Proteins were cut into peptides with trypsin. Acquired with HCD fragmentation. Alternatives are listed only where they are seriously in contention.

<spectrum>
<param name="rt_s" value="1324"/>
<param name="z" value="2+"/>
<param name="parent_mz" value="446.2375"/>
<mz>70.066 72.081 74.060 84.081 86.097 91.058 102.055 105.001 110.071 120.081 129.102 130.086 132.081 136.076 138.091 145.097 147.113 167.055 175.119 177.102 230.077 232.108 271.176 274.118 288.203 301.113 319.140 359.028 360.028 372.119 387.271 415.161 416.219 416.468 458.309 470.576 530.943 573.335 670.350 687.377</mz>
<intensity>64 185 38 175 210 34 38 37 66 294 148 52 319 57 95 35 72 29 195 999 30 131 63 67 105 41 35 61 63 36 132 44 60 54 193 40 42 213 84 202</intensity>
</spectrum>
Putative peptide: (cam)-FNDAVIR (0.90)
Theoretical neutral mass: 890.4610 Da; Matched intensity: 62%; Bond coverage: 6 of 6; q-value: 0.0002
Labelled peaks: 72.081 (imm. V), 86.097 (imm. L/I), 120.081 (imm. F), 175.119 (y1), 177.102 (a1), 230.077 (internal ND), 271.176 (y2-NH3), 288.203 (y2), 301.113 (internal NDA), 319.140 (b2), 387.271 (y3), 458.309 (y4), 573.335 (y5), 670.350 (y6-NH3), 687.377 (y6)